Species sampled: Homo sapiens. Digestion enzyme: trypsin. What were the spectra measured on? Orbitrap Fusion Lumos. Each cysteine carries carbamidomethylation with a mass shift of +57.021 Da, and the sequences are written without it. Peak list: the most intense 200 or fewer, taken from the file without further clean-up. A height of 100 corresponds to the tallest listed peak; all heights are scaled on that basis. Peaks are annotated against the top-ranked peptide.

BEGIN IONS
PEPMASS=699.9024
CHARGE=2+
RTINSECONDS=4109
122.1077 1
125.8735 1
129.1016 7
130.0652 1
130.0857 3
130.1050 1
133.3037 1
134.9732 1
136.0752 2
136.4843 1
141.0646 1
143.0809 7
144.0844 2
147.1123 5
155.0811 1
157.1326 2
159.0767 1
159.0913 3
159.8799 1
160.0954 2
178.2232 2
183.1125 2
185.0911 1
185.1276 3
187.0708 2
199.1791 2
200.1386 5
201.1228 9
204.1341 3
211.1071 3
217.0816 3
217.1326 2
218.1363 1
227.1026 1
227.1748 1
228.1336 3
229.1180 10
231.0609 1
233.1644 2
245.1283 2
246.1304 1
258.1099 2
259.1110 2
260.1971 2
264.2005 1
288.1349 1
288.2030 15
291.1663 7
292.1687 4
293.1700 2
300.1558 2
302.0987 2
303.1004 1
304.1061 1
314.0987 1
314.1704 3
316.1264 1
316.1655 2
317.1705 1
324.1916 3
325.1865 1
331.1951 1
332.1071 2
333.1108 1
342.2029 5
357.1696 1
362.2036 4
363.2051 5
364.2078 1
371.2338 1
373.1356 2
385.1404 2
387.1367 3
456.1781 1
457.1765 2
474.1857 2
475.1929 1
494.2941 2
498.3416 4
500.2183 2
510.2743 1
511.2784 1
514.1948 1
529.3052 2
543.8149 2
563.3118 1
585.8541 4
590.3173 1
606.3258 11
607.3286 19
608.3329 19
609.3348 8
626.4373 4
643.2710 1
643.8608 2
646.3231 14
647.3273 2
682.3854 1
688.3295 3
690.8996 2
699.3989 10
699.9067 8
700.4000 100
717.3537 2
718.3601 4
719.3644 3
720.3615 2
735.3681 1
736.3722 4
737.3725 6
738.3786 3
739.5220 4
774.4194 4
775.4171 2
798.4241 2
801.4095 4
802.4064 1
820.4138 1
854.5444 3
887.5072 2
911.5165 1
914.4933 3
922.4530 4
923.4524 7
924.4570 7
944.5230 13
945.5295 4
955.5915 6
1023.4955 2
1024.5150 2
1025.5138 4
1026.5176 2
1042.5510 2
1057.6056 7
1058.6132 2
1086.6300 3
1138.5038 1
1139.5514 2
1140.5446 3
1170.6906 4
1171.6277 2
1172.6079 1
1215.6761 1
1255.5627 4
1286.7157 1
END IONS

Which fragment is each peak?
129.10: y1-H2O+
130.09: y1-NH3+
130.11: y1-H2O+ 13C
147.11: y1+
201.12: a2+
211.11: b2-H2O+
229.12: b2+
260.20: y2+
324.19: b3-H2O+
342.20: b3+
371.23: y3-H2O+
494.29: b5-H2O+
500.22: internal PCEI
529.31: y9++
585.85: y10++
646.32: y5+
647.33: y5+ 13C
690.90: precursor-H2O++
699.91: precursor++
774.42: y6+
775.42: y6+ 13C
887.51: y7+
944.52: y8+
945.53: y8+ 13C
1057.61: y9+
1058.61: y9+ 13C
1170.69: y10+

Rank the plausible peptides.
EVLLGLKPCEIK (confidence 99%)

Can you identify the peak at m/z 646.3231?
For m/z 646.3231, the assignment is y5+: the last 5 residues (PCEIK), charge 1+.